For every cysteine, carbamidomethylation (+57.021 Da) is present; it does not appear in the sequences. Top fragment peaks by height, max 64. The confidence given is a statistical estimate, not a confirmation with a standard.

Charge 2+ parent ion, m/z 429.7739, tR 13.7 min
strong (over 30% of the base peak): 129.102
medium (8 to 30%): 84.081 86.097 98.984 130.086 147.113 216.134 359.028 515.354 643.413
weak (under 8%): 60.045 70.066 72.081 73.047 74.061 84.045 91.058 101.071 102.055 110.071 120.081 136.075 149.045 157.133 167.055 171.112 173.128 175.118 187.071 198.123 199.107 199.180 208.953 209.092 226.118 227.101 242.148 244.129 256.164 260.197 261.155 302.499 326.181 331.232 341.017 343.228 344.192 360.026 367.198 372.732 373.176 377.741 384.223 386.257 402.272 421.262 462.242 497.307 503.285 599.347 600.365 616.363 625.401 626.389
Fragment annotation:
  147.113 y1 +K
  260.197 y2 +I
  331.232 y3 +A
  402.272 y4 +A
  515.354 y5 +L
  643.413 y6 +Q
  386.257 y7²⁺ +K
  216.134 b2 +SK
  344.192 b3 +Q
  599.347 b6 +LAA
  129.102 y1-H2O
  130.086 y1-NH3
  626.389 y6-NH3
  377.741 y7-NH3²⁺
  198.123 b2-H2O
  199.107 b2-NH3
  326.181 b3-H2O
  60.045 a1
  421.262 precursor-NH3²⁺
  256.164 internal-LAA
  384.223 internal-QLAA
  84.045 immonium Q-NH3
  84.081 immonium K-NH3
  86.097 immonium L/I
  101.071 immonium Q
Possible sequences:
#1 SKQLAAIK (prob. 0.99)
Mods: none
Theoretical neutral mass: 857.5335 Da
Explained intensity: 66%
Protein: Large ribosomal subunit protein uL4 C-terminal domain-containing protein (100114585, A0A7M7G9F4)
Location: 381-388
Taxon: Nasonia vitripennis
Measured neutral mass: 857.533 Da
Residues whose order the peaks leave open: none

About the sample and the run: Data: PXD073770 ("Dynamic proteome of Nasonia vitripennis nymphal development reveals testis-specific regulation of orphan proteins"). The sample was prepared from Nasonia vitripennis. Digest: trypsin. What were the spectra measured on? Q Exactive HF.